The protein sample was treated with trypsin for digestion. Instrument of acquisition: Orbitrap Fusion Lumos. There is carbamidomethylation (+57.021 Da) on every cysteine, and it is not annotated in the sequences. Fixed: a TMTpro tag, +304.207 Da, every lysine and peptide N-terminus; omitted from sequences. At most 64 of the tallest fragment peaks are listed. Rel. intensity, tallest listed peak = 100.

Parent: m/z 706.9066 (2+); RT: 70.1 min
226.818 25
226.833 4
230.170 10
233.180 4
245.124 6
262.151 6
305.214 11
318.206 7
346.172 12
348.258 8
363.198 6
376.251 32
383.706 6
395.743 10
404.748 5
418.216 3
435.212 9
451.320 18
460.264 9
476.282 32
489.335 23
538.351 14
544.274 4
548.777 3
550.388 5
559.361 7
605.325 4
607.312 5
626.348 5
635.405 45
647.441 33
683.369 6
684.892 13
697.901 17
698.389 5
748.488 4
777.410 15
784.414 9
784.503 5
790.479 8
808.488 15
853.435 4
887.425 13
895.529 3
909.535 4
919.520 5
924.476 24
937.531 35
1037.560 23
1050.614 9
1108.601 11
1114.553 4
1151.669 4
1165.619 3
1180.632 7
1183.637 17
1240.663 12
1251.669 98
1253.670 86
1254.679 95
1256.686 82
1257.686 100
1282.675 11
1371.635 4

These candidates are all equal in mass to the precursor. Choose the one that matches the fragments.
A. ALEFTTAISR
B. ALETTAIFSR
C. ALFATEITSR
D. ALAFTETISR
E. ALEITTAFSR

The answer is C. Totals of matched b and y ions: 6 for A, 6 for B, 13 for C, 11 for D and 6 for E.

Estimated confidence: 99%
Ion assignments: 245.124 = y2-NH3, 262.151 = y2, 305.214 = whole tag, 346.172 = y3-NH3, 348.258 = a1, 363.198 = y3, 376.251 = b1, 476.282 = y4, 489.335 = b2, 605.325 = y5, 697.901 = parent-H2O(2+), 698.389 = parent-NH3(2+), 777.410 = y7, 790.479 = b5-H2O, 808.488 = b5, 909.535 = a6, 919.520 = b6-H2O, 924.476 = y8, 937.531 = b6, 1037.560 = y9, 1050.614 = b7, 1151.669 = b8